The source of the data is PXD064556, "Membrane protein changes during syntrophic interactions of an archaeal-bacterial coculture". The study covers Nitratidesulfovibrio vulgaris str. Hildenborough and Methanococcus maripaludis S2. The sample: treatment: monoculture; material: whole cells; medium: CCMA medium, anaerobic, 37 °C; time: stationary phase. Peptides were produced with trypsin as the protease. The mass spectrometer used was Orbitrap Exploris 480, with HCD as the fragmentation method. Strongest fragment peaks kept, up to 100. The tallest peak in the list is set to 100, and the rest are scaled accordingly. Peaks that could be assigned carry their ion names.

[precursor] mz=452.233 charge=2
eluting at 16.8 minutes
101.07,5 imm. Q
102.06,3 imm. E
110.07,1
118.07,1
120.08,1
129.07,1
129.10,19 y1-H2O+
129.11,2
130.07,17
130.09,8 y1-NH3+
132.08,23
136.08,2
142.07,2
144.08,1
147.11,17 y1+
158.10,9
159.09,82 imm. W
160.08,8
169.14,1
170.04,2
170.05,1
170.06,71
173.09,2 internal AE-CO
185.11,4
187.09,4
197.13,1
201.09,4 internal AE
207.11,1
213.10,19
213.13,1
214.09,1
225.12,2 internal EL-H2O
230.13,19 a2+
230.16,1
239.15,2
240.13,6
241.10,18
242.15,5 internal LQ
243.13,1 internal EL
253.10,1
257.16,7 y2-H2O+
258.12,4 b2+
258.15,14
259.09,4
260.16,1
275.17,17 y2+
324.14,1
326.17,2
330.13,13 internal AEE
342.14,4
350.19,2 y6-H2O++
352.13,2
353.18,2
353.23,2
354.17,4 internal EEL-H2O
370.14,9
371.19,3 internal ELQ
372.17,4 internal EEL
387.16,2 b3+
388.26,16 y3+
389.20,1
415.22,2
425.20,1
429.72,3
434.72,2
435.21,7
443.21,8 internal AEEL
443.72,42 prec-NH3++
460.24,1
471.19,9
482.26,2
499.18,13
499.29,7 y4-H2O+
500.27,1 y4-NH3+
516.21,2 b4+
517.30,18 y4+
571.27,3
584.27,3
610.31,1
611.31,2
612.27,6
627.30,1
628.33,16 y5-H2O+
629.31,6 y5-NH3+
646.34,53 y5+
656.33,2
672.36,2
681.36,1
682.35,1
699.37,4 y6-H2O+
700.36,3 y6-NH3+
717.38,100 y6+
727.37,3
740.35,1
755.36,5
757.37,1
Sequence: WAEELQK
Conf.: 99%
Lower-ranked matches: nothing close
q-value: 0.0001
From protein: Flagella accessory protein D (flaD, Q6LWN9)
Protein positions: 315-321
Protein's organism: Methanococcus maripaludis
Residues whose order the peaks leave open: none